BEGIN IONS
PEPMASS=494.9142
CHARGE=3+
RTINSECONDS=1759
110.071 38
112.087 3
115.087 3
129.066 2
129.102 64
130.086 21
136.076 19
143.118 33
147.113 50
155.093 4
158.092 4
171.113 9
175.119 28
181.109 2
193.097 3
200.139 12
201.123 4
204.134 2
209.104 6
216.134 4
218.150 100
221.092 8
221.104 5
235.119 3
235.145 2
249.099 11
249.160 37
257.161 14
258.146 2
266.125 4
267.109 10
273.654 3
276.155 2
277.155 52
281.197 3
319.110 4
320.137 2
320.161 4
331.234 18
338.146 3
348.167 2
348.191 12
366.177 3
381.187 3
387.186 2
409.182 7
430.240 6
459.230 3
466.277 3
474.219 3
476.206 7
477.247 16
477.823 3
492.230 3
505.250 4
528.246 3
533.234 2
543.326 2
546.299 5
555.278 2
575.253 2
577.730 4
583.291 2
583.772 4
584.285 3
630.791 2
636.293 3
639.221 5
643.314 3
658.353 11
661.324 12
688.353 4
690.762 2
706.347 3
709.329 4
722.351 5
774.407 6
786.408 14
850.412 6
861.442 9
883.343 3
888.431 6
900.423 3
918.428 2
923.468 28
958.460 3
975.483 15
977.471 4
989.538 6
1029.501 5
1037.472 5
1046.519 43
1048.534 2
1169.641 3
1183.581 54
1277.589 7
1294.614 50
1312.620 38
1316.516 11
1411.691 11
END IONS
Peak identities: immonium H = 110.071; immonium R-NH3 = 112.087; y1-H2O = 129.102; y1-NH3 = 130.086; a2 = 143.118; y1 = 147.113; b2 = 171.113; y2-H2O = 258.146; y4++ = 273.654; y2 = 276.155; internal EHA-H2O = 320.137; internal EHA = 338.146; internal VEH-H2O = 348.167; internal VEH = 366.177; y4 = 546.299; y10-H2O++ = 583.291; y5-H2O = 643.314; y5 = 661.324; y12++ = 706.347; b7 = 709.329; y6 = 774.407; y7 = 861.442; y8-NH3 = 958.460; y8 = 975.483; y9-NH3 = 1029.501; y9 = 1046.519; y10 = 1183.581; y11-H2O = 1294.614; y11 = 1312.620; y12 = 1411.691
Peptide matches:
1. AVEHANSIDRNEK (0.99)
Modified residues: none
Elemental formula: C60H99N21O23
Theoretical neutral mass: 1481.7223 Da
Bonds covered: 11 of 12
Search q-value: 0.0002
Precursor neutral mass: 1481.721 Da
Specificity: one end was not made by the enzyme

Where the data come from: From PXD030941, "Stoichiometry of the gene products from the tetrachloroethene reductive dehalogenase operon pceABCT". The proteins had been digested by trypsin. The instrument in this experiment was Orbitrap Exploris 480.